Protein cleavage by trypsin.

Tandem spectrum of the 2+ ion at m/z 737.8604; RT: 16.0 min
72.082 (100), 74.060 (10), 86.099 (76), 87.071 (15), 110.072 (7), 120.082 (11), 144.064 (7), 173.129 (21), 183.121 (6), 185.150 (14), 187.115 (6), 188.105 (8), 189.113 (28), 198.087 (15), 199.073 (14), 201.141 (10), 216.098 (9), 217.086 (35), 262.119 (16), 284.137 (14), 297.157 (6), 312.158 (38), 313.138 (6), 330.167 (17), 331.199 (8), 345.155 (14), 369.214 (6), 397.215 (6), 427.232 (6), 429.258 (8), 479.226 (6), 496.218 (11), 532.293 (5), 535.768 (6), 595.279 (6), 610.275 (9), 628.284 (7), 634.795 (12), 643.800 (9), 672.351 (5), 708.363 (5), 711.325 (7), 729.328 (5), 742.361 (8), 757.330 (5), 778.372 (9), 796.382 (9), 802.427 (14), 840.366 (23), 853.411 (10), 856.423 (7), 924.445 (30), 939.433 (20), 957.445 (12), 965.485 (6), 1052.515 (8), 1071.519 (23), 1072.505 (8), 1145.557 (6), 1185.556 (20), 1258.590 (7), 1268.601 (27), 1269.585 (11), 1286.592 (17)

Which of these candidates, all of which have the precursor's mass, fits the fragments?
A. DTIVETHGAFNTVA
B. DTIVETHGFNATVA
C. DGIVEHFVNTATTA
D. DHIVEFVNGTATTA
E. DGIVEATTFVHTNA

Option: A; peptide: DTIVETHGAFNTVA. Number of matched b and y ions: 10 for A, 8 for B, 1 for C, 0 for D and 1 for E.

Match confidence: very strong, 99%
Fragment annotation: 72.08 = Imm-V | 74.06 = Imm-T | 86.10 = Imm-L/I | 110.07 = Imm-H | 120.08 = Imm-F | 188.11 = int NT-CO | 198.09 = int NT-H2O | 199.07 = b2-H2O | 216.10 = int NT | 217.09 = b2 | 262.12 = int FN | 312.16 = b3-H2O | 330.17 = b3 | 634.80 = b12-H2O++ | 643.80 = b12++ | 778.37 = b7-H2O | 796.38 = b7 | 853.41 = b8 | 924.45 = b9 | 1071.52 = b10 | 1072.51 = b10 13C | 1145.56 = y11 | 1185.56 = b11 | 1268.60 = b12-H2O | 1269.59 = b12-NH3 | 1286.59 = b12